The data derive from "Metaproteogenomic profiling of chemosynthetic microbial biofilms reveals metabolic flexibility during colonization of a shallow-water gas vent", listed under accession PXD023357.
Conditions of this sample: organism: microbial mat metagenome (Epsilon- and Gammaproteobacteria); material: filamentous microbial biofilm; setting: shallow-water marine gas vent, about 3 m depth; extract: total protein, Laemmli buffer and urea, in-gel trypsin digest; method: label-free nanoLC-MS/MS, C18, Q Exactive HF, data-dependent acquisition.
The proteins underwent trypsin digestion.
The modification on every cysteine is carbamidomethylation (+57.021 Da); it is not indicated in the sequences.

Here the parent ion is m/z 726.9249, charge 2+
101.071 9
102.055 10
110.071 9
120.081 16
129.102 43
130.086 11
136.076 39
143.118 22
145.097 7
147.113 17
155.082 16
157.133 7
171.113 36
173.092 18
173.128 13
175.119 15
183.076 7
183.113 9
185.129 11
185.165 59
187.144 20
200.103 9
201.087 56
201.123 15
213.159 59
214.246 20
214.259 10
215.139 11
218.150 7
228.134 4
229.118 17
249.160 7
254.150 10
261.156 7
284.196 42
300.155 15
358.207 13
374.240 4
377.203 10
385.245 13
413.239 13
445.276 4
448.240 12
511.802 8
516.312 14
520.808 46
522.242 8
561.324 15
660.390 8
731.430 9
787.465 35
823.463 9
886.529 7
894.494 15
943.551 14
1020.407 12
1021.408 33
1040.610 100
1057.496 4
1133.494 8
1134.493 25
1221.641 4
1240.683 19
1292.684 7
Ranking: {"LVAEPGVGTIAAGVAK": "confident"}
Modifications: none
Chemical formula: C65H113N17O20
Error: +0.3 ppm
Intensity explained: 68%
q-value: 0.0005
Fragment annotation:
mz,ion
1040.610,y12
185.165,a2
213.159,b2
201.087,internal-AE
520.808,y12++
129.102,y1-H2O
284.196,b3
171.113,internal-VA
787.465,y9
143.118,internal-VA-CO
187.144,internal-TI-CO
1240.683,y14
173.092,internal-AE-CO
147.113,y1
155.082,internal-PG
300.155,internal-VAE
201.123,y2-NH3
943.551,y11
516.312,y6
385.245,a4
413.239,b4
215.139,internal-TI
185.129,internal-IA
130.086,y1-NH3
254.150,internal-PGV
102.055,imm E
200.103,internal-AAG
511.802,y12-H2O++
157.133,internal-IA-CO
886.529,y10
183.076,internal-AE-H2O
218.150,y2
374.240,y4
445.276,y5
228.134,internal-AGV